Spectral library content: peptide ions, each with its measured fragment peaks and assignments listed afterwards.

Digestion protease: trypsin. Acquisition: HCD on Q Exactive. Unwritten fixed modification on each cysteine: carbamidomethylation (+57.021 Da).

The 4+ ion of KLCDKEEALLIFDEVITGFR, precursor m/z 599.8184
173.128 9
175.119 16 y(1)
185.165 11 int VI-CO
187.144 4 int IT-CO
199.144 4
199.180 15 int LL-CO
201.123 11 int EV-CO
213.159 8 int VI
215.102 4
215.139 7 int IT
216.123 24
217.134 8
227.175 13 int LL
229.118 4 int EV
232.129 16
233.165 4
245.076 17 int DE
245.128 5
249.159 14
263.102 14 int FD
305.160 5 y(2)-NH3
322.187 5 y(2)
342.129 7
344.145 4 int DEV
362.181 6 y(3)-NH3
376.186 6 int IFD
379.208 39 y(3)
385.196 16
392.144 9 int FDE
402.216 4 b(3)
436.230 4
441.197 7
463.228 7 y(4)-NH3
480.256 100 y(4)
487.733 5 b(8) 2+
494.262 16
517.244 5 b(4)
530.280 11
535.271 5 b(9)-H2O 2+
544.276 24 b(9) 2+
546.324 7
554.280 6
578.309 6
586.820 23
593.340 89 y(5)
641.311 4
643.364 7
657.360 16 b(11) 2+
667.365 6
674.351 5
692.408 16 y(6)
705.372 4
754.396 5
755.400 7
788.406 13 b(13) 2+
796.888 4
821.449 7 y(7)
936.476 6 y(8)
974.458 6 b(8)
987.517 7
1087.545 11 b(9)
1087.695 5
1200.629 11 b(10)
1313.710 5 b(11)
Chance of being right: 99%

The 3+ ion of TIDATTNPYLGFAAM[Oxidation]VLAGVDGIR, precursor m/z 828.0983
175.119 27 y(1)
185.164 9
187.144 80 a(2)
189.086 8
197.128 7 b(2)-H2O
199.071 17
201.087 9
201.123 10 int ID-CO
215.139 36 b(2)
217.081 8
219.079 18 int AM[Oxidation]
219.115 12 int M[Oxidation]V-CO
219.148 8
229.118 7 int ID
230.080 8
233.128 20 int PY-CO
233.165 9
243.134 9
247.109 8 int M[Oxidation]V
261.123 18 int PY
270.108 17 int DAT-H2O
276.134 11 int GFA
288.118 12 int DAT
290.116 9 int AAM[Oxidation]
292.129 9
318.147 7 int AM[Oxidation]V
330.165 31 b(3)
345.224 83 y(3)
353.144 11
360.194 7 int M[Oxidation]VL
371.156 9
374.207 10 int PYL
401.203 9 b(4)
431.229 7 int PYLG
460.251 24 y(4)
466.230 7
484.239 10 b(5)-H2O
559.320 13 y(5)
567.277 8
585.285 9 b(6)-H2O
616.340 94 y(6)
647.819 9
649.332 7 int PYLGFA
683.336 8
683.837 11
687.377 100 y(7)
699.328 12 b(7)-H2O
717.339 13 b(7)
800.461 96 y(8)
862.451 7
867.407 12
899.530 46 y(9)
966.474 7
982.569 19 y(10)-CH4SO
1038.518 7
1046.568 18 y(10)
1053.604 22 y(11)-CH4SO
1117.603 19 y(11)
1124.639 15 y(12)-CH4SO
1147.560 14 b(11)
1188.634 7 y(12)
1189.644 8 y(12) 13C
1328.732 19 y(14)-CH4SO
1392.728 18 y(14)
Chance of being right: 90%